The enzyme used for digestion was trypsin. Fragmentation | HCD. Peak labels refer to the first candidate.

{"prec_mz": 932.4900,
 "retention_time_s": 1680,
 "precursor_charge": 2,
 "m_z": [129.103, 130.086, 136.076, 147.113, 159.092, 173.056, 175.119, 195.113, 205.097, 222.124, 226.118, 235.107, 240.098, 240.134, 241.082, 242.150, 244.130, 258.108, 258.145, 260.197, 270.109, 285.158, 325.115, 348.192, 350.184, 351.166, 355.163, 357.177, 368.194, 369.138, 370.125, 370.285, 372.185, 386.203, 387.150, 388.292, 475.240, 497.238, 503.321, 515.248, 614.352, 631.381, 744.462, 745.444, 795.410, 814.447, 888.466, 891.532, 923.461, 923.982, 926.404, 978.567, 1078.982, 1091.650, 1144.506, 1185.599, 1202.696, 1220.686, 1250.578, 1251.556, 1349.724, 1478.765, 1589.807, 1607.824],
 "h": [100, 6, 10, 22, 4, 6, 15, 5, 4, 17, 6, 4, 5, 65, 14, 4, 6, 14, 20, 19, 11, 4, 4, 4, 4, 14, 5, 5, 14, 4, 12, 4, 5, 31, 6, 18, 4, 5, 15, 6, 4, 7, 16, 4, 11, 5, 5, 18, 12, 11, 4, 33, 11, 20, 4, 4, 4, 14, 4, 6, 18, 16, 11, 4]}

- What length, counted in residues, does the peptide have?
  15 residues long.

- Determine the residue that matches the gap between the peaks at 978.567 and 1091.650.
  Difference 113.083, in line with leucine or isoleucine (L/I) (residue mass 113.084).

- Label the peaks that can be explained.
  y1-H2O at 129.10 | y1-NH3 at 130.09 | y1 at 147.11 | SF internal at 235.11 | QE-H2O internal at 240.10 | b2-H2O at 240.13 | LQ internal at 242.15 | DK internal at 244.13 | QE internal at 258.11 | b2 at 258.15 | y2 at 260.20 | LSF internal at 348.19 | LQD internal at 357.18 | b3-H2O at 368.19 | QEE-H2O internal at 369.14 | y3-H2O at 370.29 | QDK internal at 372.19 | b3 at 386.20 | QEE internal at 387.15 | y3 at 388.29 | b4-H2O at 497.24 | y4 at 503.32 | b4 at 515.25 | y5-NH3 at 614.35 | y5 at 631.38 | y6 at 744.46 | y13-NH3^2+ at 795.41 | y7 at 891.53 | p-NH3^2+ at 923.98 | y8 at 978.57 | y9 at 1091.65 | y10-H2O at 1202.70 | y10 at 1220.69 | y11 at 1349.72 | y12 at 1478.77 | y13-NH3 at 1589.81

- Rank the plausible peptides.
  {"EKQEEELSFLQDKLK": 0.99}

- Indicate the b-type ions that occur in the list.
  b2, b3 and b4.

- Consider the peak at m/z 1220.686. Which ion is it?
  m/z 1220.686 is due to y10, that is, the last 10 residues (ELSFLQDKLK), charge 1+.